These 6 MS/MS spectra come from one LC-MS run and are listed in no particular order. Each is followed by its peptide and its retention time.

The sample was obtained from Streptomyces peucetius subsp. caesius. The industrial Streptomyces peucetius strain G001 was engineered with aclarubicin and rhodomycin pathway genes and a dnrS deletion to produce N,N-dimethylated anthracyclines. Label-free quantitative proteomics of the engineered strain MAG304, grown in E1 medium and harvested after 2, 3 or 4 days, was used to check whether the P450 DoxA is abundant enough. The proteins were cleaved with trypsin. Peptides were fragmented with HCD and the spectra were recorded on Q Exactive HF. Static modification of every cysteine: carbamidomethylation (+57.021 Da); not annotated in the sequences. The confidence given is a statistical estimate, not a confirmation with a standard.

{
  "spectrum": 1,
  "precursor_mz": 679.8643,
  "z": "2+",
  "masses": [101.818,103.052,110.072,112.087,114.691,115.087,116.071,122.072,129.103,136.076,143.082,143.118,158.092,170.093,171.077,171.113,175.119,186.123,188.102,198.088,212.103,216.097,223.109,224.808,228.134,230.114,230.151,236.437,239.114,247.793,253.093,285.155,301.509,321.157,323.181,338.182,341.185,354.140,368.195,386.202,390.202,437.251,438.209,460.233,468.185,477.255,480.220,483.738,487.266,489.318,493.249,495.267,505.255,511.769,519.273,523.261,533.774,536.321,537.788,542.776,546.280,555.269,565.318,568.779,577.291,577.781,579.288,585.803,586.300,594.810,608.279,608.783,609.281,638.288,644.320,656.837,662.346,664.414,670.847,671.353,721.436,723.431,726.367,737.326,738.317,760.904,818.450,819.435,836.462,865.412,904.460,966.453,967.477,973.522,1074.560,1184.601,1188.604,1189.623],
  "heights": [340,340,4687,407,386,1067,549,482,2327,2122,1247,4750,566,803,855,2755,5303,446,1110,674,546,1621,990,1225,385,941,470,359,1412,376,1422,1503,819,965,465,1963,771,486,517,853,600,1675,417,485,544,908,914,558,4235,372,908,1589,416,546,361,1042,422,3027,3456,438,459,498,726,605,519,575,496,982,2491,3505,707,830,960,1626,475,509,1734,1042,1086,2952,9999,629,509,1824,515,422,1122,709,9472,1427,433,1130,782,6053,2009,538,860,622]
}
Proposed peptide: GLNTHDGKVVYR
P(correct): 99%
Assigned peaks:
| m/z | ion |
|---|---|
| 175.119 | y1 |
| 338.182 | y2 |
| 437.251 | y3 |
| 536.321 | y4 |
| 664.414 | y5 |
| 721.436 | y6 |
| 836.462 | y7 |
| 973.522 | y8 |
| 487.266 | y8++ |
| 1074.560 | y9 |
| 537.788 | y9++ |
| 1188.604 | y10 |
| 594.810 | y10++ |
| 171.113 | b2 |
| 285.155 | b3 |
| 386.202 | b4 |
| 523.261 | b5 |
| 638.288 | b6 |
| 1184.601 | b11 |
| 158.092 | y1-NH3 |
| 321.157 | y2-NH3 |
| 818.450 | y7-H2O |
| 819.435 | y7-NH3 |
| 585.803 | y10-H2O++ |
| 586.300 | y10-NH3++ |
| 368.195 | b4-H2O |
| 505.255 | b5-H2O |
| 904.460 | b9-H2O |
| 143.118 | a2 |
| 495.267 | a5 |
| 671.353 | prec-NH3++ |
| 186.123 | internal GK |
| 188.102 | internal NT-CO |
| 198.088 | internal NT-H2O |
| 216.097 | internal NT |
| 228.134 | internal LN |
| 239.114 | internal TH |
| 253.093 | internal HD |
| 354.140 | internal THD |
| 438.209 | internal HDGK |
| 468.185 | internal NTHD |
| 110.072 | immonium H |
| 112.087 | immonium R-NH3 |
| 136.076 | immonium Y |
Retention time: 21.4 min

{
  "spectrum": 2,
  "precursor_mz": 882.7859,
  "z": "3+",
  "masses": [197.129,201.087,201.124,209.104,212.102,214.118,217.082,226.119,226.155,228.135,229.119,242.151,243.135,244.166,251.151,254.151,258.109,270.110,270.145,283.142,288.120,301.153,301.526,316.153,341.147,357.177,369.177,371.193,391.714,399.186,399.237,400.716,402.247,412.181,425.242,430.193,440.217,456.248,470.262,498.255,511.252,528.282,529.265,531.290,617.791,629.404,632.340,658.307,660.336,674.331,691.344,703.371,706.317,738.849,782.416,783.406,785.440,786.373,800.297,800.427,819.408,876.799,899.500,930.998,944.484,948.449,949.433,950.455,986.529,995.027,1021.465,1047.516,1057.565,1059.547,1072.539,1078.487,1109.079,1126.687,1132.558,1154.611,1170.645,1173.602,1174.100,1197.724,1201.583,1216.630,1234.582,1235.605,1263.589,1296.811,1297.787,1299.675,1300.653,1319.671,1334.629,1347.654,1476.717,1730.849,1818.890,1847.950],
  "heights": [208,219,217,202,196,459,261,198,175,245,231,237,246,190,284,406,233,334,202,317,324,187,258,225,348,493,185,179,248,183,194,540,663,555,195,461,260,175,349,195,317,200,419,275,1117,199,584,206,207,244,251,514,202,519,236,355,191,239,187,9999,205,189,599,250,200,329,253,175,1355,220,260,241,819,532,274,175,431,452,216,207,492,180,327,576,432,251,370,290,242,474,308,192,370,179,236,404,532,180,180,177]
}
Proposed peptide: AAASEVEQYERIELASVPATEVAGR
P(correct): 99%
Assigned peaks:
| m/z | ion |
|---|---|
| 402.247 | y4 |
| 531.290 | y5 |
| 632.340 | y6 |
| 703.371 | y7 |
| 800.427 | y8 |
| 400.716 | y8++ |
| 899.500 | y9 |
| 986.529 | y10 |
| 1057.565 | y11 |
| 1170.645 | y12 |
| 1299.675 | y13 |
| 930.998 | y17++ |
| 995.027 | y18++ |
| 1059.547 | y19++ |
| 1109.079 | y20++ |
| 1173.602 | y21++ |
| 214.118 | b3 |
| 301.153 | b4 |
| 430.193 | b5 |
| 529.265 | b6 |
| 658.307 | b7 |
| 786.373 | b8 |
| 949.433 | b9 |
| 1078.487 | b10 |
| 1234.582 | b11 |
| 617.791 | b11++ |
| 1347.654 | b12 |
| 674.331 | b12++ |
| 1476.717 | b13 |
| 738.849 | b13++ |
| 782.416 | y8-H2O |
| 783.406 | y8-NH3 |
| 391.714 | y8-H2O++ |
| 283.142 | b4-H2O |
| 412.181 | b5-H2O |
| 511.252 | b6-H2O |
| 1730.849 | b16-NH3 |
| 1319.671 | a12 |
| 197.129 | internal VP |
| 201.124 | internal EV-CO |
| 217.082 | internal SE |
| 228.135 | internal VAG |
| 229.119 | internal EV |
| 243.135 | internal IE |
| 258.109 | internal EQ |
| 270.110 | internal ASE-H2O |
| 270.145 | internal PAT |
| 288.120 | internal ASE |
| 316.153 | internal SEV |
| 357.177 | internal VEQ |
| 399.186 | internal PATE |
| 399.237 | internal ERI |
| 498.255 | internal PATEV |
| 528.282 | internal ERIE |
| 1174.100 | y21++ 13C |
Likely also present: IGAEVVAGDILVGKVTPK (2+), giving b3 242.151, y2 244.166, b4 371.193, b5 470.262, y6 629.404, y11 1126.687, y12 1197.724
Retention time: 50.4 min

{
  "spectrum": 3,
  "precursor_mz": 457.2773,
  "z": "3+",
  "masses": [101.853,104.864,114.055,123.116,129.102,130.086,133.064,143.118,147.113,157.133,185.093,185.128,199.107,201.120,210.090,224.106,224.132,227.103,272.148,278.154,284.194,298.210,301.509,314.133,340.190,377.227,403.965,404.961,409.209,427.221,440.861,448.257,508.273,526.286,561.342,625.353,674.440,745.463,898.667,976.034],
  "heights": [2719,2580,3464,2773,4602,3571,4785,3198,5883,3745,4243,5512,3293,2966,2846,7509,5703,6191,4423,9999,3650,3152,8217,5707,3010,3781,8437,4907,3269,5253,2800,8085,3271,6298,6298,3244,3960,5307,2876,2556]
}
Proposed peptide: SPELVVALLAVMK
P(correct): 99%
Assigned peaks:
| m/z | ion |
|---|---|
| 147.113 | y1 |
| 278.154 | y2 |
| 377.227 | y3 |
| 448.257 | y4 |
| 561.342 | y5 |
| 674.440 | y6 |
| 745.463 | y7 |
| 185.093 | b2 |
| 314.133 | b3 |
| 427.221 | b4 |
| 526.286 | b5 |
| 625.353 | b6 |
| 129.102 | y1-H2O |
| 130.086 | y1-NH3 |
| 409.209 | b4-H2O |
| 508.273 | b5-H2O |
| 157.133 | internal AL-CO |
| 185.128 | internal AL |
| 199.107 | internal PE-CO |
| 227.103 | internal PE |
| 298.210 | internal ALL |
Retention time: 68.0 min

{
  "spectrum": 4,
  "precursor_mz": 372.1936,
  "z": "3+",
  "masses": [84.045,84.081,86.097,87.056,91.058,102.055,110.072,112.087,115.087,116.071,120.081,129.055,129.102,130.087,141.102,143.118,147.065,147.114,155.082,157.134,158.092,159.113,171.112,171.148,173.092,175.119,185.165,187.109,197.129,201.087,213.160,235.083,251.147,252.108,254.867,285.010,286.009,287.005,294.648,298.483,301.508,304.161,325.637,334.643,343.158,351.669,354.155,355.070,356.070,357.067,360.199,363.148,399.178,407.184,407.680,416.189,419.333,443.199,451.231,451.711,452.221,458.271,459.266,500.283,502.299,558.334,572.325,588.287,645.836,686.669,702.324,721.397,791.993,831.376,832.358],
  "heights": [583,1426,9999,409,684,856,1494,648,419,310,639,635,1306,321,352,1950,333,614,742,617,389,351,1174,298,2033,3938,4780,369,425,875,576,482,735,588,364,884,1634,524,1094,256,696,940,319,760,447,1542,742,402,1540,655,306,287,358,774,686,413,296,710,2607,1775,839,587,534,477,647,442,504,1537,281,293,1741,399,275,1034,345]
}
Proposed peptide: LVAENHFER
P(correct): 99%
Assigned peaks:
| m/z | ion |
|---|---|
| 175.119 | y1 |
| 304.161 | y2 |
| 451.231 | y3 |
| 588.287 | y4 |
| 294.648 | y4++ |
| 702.324 | y5 |
| 351.669 | y5++ |
| 831.376 | y6 |
| 416.189 | y6++ |
| 451.711 | y7++ |
| 213.160 | b2 |
| 158.092 | y1-NH3 |
| 343.158 | y5-NH3++ |
| 407.184 | y6-H2O++ |
| 407.680 | y6-NH3++ |
| 443.199 | y7-NH3++ |
| 185.165 | a2 |
| 143.118 | internal VA-CO |
| 171.112 | internal VA |
| 173.092 | internal AE-CO |
| 201.087 | internal AE |
| 252.108 | internal NH |
| 399.178 | internal NHF |
| 84.045 | immonium E-H2O |
| 86.097 | immonium L/I |
| 87.056 | immonium N |
| 102.055 | immonium E |
| 110.072 | immonium H |
| 112.087 | immonium R-NH3 |
| 120.081 | immonium F |
Retention time: 23.5 min

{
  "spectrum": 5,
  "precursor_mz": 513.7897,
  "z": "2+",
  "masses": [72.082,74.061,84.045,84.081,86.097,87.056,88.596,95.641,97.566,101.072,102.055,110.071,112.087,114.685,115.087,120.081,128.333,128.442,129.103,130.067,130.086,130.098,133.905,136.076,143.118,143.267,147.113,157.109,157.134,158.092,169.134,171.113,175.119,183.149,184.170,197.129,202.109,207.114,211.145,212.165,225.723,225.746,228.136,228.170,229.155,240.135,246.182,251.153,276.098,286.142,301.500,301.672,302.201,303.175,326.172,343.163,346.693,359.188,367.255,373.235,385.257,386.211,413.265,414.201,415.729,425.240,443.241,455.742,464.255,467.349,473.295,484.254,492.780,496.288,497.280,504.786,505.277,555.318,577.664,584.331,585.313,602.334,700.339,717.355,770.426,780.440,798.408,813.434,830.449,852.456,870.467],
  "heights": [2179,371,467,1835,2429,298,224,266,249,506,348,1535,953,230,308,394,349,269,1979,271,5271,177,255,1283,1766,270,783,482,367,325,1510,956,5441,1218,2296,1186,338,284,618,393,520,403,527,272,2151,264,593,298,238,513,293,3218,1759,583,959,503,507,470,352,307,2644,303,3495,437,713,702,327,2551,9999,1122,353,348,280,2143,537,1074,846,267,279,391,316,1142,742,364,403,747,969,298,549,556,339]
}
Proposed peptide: VPLDEAARR
P(correct): 99%
Assigned peaks:
| m/z | ion |
|---|---|
| 175.119 | y1 |
| 473.295 | y4 |
| 602.334 | y5 |
| 301.672 | y5++ |
| 359.188 | y6++ |
| 830.449 | y7 |
| 415.729 | y7++ |
| 464.255 | y8++ |
| 197.129 | b2 |
| 425.240 | b4 |
| 852.456 | b8 |
| 157.109 | y1-H2O |
| 158.092 | y1-NH3 |
| 584.331 | y5-H2O |
| 585.313 | y5-NH3 |
| 700.339 | y6-NH3 |
| 455.742 | y8-NH3++ |
| 169.134 | a2 |
| 504.786 | prec-H2O++ |
| 505.277 | prec-NH3++ |
| 183.149 | internal PL-CO |
| 211.145 | internal PL |
| 326.172 | internal PLD |
| 72.082 | immonium V |
| 84.045 | immonium E-H2O |
| 86.097 | immonium L/I |
| 102.055 | immonium E |
| 112.087 | immonium R-NH3 |
Retention time: 21.4 min

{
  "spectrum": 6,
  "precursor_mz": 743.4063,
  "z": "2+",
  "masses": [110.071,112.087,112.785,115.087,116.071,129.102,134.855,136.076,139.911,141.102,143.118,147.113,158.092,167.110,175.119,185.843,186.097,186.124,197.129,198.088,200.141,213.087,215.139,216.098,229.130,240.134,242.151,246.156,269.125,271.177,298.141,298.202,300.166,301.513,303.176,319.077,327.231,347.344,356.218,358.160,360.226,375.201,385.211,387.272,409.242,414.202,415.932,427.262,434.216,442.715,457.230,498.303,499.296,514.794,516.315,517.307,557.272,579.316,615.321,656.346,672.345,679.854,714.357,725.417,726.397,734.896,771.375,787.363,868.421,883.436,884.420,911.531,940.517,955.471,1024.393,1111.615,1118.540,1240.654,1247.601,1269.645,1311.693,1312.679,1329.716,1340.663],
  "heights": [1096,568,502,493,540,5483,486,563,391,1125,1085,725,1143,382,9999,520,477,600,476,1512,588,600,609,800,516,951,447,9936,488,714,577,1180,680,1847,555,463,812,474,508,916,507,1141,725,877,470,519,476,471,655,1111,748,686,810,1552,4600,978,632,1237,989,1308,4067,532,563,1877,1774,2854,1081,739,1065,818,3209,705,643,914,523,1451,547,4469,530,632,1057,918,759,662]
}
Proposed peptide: KAEEALLRAEEAR
P(correct): 99%
Assigned peaks:
| m/z | ion |
|---|---|
| 175.119 | y1 |
| 246.156 | y2 |
| 375.201 | y3 |
| 514.794 | y9++ |
| 579.316 | y10++ |
| 200.141 | b2 |
| 911.531 | b8 |
| 1111.615 | b10 |
| 1240.654 | b11 |
| 1311.693 | b12 |
| 656.346 | b12++ |
| 158.092 | y1-NH3 |
| 229.130 | y2-NH3 |
| 557.272 | y5-H2O |
| 714.357 | y6-NH3 |
| 940.517 | y8-NH3 |
| 1269.645 | y11-NH3 |
| 1340.663 | y12-NH3 |
| 734.896 | prec-NH3++ |
| 112.087 | immonium R-NH3 |
Retention time: 27.3 min